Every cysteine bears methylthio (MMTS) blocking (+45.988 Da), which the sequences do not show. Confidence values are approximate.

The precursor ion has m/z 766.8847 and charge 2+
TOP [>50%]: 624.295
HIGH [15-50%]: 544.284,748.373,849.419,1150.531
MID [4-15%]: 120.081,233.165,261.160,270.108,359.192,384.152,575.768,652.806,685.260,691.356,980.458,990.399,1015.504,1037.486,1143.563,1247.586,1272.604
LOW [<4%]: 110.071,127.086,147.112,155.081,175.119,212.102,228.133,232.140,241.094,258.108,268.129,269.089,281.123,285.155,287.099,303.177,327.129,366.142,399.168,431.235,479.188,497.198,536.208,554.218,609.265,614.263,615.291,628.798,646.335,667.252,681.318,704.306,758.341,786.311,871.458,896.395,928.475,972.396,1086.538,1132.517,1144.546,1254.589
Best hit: FIEGASGPQSSIPDK
Certainty: almost certain, 99%
Close rivals: nothing close
Precursor error: +2.0 ppm
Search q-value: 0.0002
Protein match: Sodium-dependent phosphate transport protein 2B (Slc34a2, Q9JJ09)
Organism: Rattus norvegicus
Observed mass: 1531.755 Da
Order not shown by the fragments: F1-I2, P8-Q9, S10-I12, P13-D14
Peak identities:
| m/z | ion |
|---|---|
| 120.08 | F immonium |
| 147.11 | y1 |
| 233.17 | a2 |
| 261.16 | b2 |
| 359.19 | y3 |
| 646.34 | y6 |
| 871.46 | y8 |
| 928.48 | y9 |
| 1015.50 | y10 |
| 1086.54 | y11 |
| 1143.56 | y12 |
| 1254.59 | b13-17 |
| 1272.60 | y13 |

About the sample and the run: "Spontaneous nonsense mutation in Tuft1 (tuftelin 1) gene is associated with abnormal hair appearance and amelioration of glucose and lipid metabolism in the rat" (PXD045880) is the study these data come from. Material from Rattus norvegicus was analysed. The sample: strain: BXH6 recombinant inbred; material: liver; genotype: Tuft1 nonsense mutant. Enzymatic digestion was performed using trypsin. Which instrument and fragmentation? Orbitrap Exploris 480 and HCD.